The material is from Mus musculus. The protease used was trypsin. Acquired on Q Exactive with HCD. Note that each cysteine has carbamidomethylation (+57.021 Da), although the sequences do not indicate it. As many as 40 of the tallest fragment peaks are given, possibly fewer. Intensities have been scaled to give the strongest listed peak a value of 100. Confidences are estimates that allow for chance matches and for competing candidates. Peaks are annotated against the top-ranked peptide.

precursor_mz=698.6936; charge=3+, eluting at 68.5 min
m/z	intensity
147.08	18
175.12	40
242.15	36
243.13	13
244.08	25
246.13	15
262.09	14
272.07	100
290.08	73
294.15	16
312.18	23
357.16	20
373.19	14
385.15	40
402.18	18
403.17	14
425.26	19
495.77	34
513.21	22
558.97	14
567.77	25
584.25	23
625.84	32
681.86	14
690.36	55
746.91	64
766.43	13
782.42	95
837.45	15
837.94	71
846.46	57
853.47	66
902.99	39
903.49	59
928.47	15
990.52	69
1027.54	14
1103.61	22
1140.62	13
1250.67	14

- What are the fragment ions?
  175.12	y1 +R
425.26	y3 +IH
766.43	y6 +NQV
853.47	y7 +S
990.52	y8 +H
495.77	y8^2+
1103.61	y9 +L
1250.67	y10 +F
625.84	y10^2+
690.36	y11^2+ +E
746.91	y12^2+ +L
782.42	y13^2+ +A
846.46	y14^2+ +Q
902.99	y15^2+ +L
290.08	b2 +EC
403.17	b3 +L
681.86	y11-NH3^2+
837.45	y14-H2O^2+
837.94	y14-NH3^2+
272.07	b2-H2O
385.15	b3-H2O
513.21	b4-H2O
584.25	b5-H2O
262.09	a2
242.15	int LQ
243.13	int LE
402.18	int CLQ
903.49	y15^2+ 13C

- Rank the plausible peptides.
  ECLQALEFLHSNQVIHR
Chance of being right: 99%